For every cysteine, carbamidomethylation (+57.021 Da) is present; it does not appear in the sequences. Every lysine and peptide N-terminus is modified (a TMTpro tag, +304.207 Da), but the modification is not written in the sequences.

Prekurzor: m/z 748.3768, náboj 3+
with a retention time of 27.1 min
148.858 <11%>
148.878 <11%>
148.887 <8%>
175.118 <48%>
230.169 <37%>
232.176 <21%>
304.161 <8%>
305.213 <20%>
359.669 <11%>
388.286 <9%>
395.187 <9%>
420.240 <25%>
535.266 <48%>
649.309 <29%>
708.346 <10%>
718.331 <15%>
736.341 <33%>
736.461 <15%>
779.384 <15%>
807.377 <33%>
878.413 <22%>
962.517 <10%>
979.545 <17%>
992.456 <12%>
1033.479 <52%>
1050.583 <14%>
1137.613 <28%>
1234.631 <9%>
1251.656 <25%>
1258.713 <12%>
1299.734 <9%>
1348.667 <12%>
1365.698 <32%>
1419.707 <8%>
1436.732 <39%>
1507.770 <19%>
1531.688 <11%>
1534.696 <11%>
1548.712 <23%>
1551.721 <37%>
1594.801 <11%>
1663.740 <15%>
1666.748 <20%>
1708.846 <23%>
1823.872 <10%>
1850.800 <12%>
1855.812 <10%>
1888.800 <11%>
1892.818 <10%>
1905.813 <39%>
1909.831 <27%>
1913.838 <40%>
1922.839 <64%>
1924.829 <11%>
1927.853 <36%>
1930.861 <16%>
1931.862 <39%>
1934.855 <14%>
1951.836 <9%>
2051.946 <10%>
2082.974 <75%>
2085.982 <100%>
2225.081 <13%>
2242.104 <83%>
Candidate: DDNSAANNSANEKER 0.99
Modified residues: only the fixed ones
Error: +0.7 ppm
Intensity explained: 39%
Cleavages seen: 13 of 14
Precursor neutral mass: 2242.109 Da
Order not fixed by the main ion series: N11-E12
What each peak is: 175.118: y1, 304.161: y2, 736.461: y3, 979.545: y5, 1050.583: y6, 1137.613: y7, 1251.656: y8, 1365.698: y9, 1436.732: y10, 1507.770: y11, 1594.801: y12, 1708.846: y13, 1823.872: y14, 420.240: b1, 535.266: b2, 649.309: b3, 736.341: b4, 807.377: b5, 878.413: b6, 992.456: b7, 962.517: y5-NH3, 1234.631: y8-NH3, 1348.667: y9-NH3, 1419.707: y10-NH3, 718.331: b4-H2O, 708.346: a4, 779.384: a5, 305.213: whole tag

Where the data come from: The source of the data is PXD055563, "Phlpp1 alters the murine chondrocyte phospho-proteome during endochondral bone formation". Sample organism: Mus musculus. Conditions of this sample: material: chondrocytes; extract: total protein (unenriched); fraction: 11. Proteins were digested with trypsin. Analysis was carried out on Orbitrap Fusion Lumos.